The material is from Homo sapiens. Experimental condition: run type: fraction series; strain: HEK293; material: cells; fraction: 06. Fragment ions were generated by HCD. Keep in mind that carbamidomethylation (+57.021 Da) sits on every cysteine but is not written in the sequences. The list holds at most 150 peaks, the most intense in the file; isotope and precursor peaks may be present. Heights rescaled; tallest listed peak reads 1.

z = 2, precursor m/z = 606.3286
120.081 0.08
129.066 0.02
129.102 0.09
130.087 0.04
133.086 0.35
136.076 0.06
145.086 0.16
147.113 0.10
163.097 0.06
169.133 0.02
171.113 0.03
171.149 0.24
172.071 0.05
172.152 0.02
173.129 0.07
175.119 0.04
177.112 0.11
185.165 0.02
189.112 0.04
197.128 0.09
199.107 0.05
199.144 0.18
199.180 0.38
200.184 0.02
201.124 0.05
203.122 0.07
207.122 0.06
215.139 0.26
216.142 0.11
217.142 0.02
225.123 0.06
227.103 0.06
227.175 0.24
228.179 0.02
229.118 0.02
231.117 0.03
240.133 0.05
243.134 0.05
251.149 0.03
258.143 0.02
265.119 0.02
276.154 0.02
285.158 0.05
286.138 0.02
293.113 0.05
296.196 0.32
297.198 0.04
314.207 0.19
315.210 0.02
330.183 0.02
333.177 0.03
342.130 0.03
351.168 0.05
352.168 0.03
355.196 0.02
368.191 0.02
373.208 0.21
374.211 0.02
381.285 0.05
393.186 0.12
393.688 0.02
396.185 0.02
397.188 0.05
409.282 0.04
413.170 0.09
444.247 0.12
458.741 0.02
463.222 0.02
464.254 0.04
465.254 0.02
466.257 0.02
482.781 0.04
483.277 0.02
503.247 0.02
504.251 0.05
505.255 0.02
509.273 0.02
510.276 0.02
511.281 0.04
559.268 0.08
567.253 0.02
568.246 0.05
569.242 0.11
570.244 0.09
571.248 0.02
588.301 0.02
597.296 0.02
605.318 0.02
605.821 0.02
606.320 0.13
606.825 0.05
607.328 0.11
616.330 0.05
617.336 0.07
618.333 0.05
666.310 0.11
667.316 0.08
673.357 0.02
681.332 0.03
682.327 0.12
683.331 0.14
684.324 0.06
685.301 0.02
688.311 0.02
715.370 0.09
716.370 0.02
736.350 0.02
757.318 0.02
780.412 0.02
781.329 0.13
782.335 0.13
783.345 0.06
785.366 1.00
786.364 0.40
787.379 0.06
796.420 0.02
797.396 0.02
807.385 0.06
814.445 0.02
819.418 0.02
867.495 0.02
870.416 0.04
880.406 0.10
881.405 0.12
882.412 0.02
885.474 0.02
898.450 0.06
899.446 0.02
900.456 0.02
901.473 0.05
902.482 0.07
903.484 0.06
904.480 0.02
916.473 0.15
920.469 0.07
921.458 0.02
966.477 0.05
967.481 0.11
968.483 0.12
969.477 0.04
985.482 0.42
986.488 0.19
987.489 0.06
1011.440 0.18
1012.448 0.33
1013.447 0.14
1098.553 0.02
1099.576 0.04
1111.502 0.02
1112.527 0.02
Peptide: LLSIPEDAPEK
Conf.: almost certain
PTMs: none; Chemical formula: C54H90N12O19; Theoretical neutral mass: 1210.6445 Da; Intensity explained: 37%; Backbone bonds with an ion: 9 of 10; From protein: ESF1 homolog (ESF1, Q9H501)
Matched peaks: 129.102 [y1-H2O+]; 130.087 [y1-NH3+]; 147.113 [y1+]; 199.180 [a2+]; 200.184 [a2+ isotope]; 227.175 [b2+]; 228.179 [b2+ isotope]; 258.143 [y2-H2O+]; 276.154 [y2+]; 296.196 [b3-H2O+]; 297.198 [b3-H2O+ isotope]; 314.207 [b3+]; 315.210 [b3+ isotope]; 342.130 [internal PED]; 355.196 [y3-H2O+]; 373.208 [y3+]; 374.211 [y3+ isotope]; 393.186 [y7++]; 393.688 [y7++ isotope]; 409.282 [b4-H2O+]; 444.247 [y4+]; 559.268 [y5+]; 688.311 [y6+]; 785.366 [y7+]; 786.364 [y7+ isotope]; 898.450 [y8+]; 899.446 [y8+ isotope]; 900.456 [y8+ 2nd isotope]; 985.482 [y9+]; 986.488 [y9+ isotope]; 987.489 [y9+ 2nd isotope]